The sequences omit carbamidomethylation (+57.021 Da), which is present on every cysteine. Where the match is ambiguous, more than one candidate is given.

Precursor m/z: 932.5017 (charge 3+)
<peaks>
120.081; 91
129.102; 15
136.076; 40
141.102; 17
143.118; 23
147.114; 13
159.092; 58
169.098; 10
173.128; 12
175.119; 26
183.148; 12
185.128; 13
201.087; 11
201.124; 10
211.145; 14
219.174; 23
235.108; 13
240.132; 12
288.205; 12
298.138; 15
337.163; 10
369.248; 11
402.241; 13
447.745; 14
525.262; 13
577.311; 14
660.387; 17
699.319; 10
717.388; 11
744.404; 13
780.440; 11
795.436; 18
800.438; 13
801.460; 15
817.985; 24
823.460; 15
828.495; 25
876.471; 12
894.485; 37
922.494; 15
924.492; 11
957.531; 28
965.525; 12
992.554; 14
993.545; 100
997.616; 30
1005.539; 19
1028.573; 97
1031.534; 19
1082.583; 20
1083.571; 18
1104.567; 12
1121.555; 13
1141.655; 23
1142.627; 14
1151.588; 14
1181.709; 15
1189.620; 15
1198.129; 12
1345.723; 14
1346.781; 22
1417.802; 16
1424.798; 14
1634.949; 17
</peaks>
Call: GHAAPILYAVWAEAGFLAEAELLNLR
Probability: 0.99
PTMs: none | Molecular formula: C131H199N33O35 | Monoisotopic mass: 2794.4806 Da | Share of listed intensity explained: 56% | From protein: Transketolase (TKT, P29401)
Peaks accounted for: {"993.545": "b10", "1028.573": "y9", "120.081": "immonium F", "159.092": "immonium W", "136.076": "immonium Y", "894.485": "b9", "957.531": "y8", "175.119": "y1", "828.495": "y7", "1141.655": "y10", "141.102": "int(AP-CO)", "660.387": "b7", "823.460": "b8", "447.745": "b9++", "1345.723": "y12", "211.145": "int(PI)", "800.438": "y15-NH3++", "235.108": "int(YA)", "402.241": "y3", "185.128": "int(LA)", "183.148": "int(PI-CO)", "288.205": "y2", "876.471": "b9-H2O", "201.087": "int(AE)", "337.163": "b4", "169.098": "int(AP)"}

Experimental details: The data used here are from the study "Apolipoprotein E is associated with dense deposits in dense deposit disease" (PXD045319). Sample species: Homo sapiens. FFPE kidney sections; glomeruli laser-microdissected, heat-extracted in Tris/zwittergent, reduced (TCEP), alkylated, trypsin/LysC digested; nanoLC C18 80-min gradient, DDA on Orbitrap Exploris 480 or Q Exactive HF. Sample conditions: material: laser-microdissected glomeruli (FFPE kidney biopsy). Enzyme: trypsin.